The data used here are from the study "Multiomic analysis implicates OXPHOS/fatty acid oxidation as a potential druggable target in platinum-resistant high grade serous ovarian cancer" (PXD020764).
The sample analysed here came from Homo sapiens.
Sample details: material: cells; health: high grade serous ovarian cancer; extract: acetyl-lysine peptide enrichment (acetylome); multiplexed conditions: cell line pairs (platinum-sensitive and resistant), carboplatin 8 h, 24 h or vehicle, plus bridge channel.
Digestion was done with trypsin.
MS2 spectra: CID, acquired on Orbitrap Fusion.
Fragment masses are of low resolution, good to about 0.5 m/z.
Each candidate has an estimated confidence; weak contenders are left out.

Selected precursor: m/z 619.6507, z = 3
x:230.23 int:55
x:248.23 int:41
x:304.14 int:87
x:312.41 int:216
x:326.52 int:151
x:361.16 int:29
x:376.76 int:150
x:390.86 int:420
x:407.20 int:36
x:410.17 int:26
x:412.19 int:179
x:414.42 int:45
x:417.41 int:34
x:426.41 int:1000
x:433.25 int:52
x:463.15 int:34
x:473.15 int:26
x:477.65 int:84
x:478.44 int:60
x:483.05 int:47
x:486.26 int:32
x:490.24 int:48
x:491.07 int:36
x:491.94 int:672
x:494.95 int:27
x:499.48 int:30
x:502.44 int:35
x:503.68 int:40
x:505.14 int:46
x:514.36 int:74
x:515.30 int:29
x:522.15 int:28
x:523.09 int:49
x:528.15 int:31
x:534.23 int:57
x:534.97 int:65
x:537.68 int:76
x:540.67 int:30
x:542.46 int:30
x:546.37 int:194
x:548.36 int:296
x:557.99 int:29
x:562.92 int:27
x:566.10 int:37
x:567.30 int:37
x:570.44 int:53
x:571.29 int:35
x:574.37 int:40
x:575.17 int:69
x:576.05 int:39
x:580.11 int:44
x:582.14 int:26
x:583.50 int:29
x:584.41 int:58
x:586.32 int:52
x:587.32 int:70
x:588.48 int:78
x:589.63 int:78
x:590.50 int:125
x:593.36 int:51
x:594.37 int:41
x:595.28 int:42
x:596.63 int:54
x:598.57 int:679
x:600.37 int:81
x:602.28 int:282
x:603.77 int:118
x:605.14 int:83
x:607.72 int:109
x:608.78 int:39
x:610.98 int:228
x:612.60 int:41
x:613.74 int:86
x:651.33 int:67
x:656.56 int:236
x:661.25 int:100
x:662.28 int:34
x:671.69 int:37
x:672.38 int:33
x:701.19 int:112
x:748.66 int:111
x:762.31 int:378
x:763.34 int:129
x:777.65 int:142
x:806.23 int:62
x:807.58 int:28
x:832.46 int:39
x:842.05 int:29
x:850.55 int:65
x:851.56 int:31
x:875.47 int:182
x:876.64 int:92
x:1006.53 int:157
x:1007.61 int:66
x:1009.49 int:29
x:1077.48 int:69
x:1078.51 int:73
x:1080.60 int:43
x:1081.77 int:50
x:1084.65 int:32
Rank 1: [+229.1629]-NK[+42.0106]HEAMITDLEER [0.99]
Mods: a TMT 6/10/11-plex tag on the N-terminus and acetylation on K2; Calculated monoisotopic mass: 1855.9301 Da; Precursor mass error: +0.1 ppm; Share of listed intensity explained: 54%; Bond coverage: 10 of 12; Protein: Myosin-9 (MYH9, P35579); Location: 1023-1035; Residues whose order the peaks leave open: N1-K2, E12-R13
Annotation: 304.14 (y2), 326.52 (b3^2+), 390.86 (b4^2+), 426.41 (b5^2+), 433.25 (y3), 491.94 (b6^2+), 514.36 (b2), 515.30 (b2 isotope), 546.37 (y4), 548.36 (b7^2+), 598.57 (b8^2+), 603.77 (y10^2+), 613.74 (p-18^3+), 651.33 (b3), 656.56 (b9^2+), 661.25 (y5), 662.28 (y5 isotope), 762.31 (y6), 763.34 (y6 isotope), 777.65 (b11^2+), 875.47 (y7), 876.64 (y7 isotope), 1006.53 (y8), 1007.61 (y8 isotope)